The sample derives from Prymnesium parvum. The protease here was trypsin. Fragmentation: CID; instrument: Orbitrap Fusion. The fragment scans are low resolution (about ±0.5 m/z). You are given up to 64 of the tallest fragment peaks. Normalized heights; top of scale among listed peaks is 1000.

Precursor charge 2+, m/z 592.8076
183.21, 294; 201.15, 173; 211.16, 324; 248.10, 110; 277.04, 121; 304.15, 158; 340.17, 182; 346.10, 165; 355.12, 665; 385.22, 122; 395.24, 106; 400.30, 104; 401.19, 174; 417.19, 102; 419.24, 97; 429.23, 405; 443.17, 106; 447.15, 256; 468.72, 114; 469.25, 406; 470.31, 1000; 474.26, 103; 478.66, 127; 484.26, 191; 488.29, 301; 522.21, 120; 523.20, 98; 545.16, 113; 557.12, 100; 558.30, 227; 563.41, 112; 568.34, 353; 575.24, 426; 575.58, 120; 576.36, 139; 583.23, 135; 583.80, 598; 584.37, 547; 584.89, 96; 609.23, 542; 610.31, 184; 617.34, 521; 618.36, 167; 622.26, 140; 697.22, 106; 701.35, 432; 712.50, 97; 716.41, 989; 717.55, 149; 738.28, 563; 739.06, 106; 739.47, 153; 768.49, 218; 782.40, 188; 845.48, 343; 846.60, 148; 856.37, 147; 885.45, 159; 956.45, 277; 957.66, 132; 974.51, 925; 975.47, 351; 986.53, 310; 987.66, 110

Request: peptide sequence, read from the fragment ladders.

Precursor record: m/z 592.8076 | charge 2+ | neutral mass 1183.601 Da.

y fragments, read from the C-terminus, starting with one water and one proton (19.018):
y2 304.15: +285.13 = a gap that could be E + R, or V + W
y3 417.19: +113.04 = L/I
y4 488.29: +71.10 = A
y5 617.34: +129.05 = E
y6 716.41: +99.07 = V
y7 845.48: +129.07 = E
y8 974.51: +129.03 = E
Final y -> MH+: 210.10 = a gap that could be L/I + P

b ions, from the N-terminus, starting at a proton (1.007):
b2 211.16: +210.15 = a gap that could be L/I + P
b3 340.17: +129.01 = E
b4 469.25: +129.08 = E
b5 568.34: +99.09 = V
b6 697.22: +128.88 = E
b7 768.49: +71.27 = A
Delta (MH+ - H2O - last b): 398.11 = a gap that this step does not resolve

Together the steps give (210.15 Da)EEVEAL(285.13 Da), with each open stretch written as its mass. L is written for L/I.

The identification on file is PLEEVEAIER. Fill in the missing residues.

PL weighs 210.137, for the gap of 210.15.
ER weighs 285.144, for the gap of 285.13.
The whole peptide comes to 1183.608 Da, against 1183.601 measured.

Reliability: 0.99
Annotation: 716.41 [y6] | 974.51 [y8] | 583.80 [p-H2O^2] | 617.34 [y5] | 469.25 [b4] | 568.34 [b5] | 975.47 [y8 isotope] | 845.48 [y7] | 211.16 [b2] | 488.29 [y4] | 183.21 [a2] | 956.45 [y8-H2O] | 768.49 [b7] | 340.17 [b3] | 618.36 [y5 isotope] | 304.15 [y2] | 717.55 [y6 isotope] | 846.60 [y7 isotope] | 697.22 [b6] | 417.19 [y3]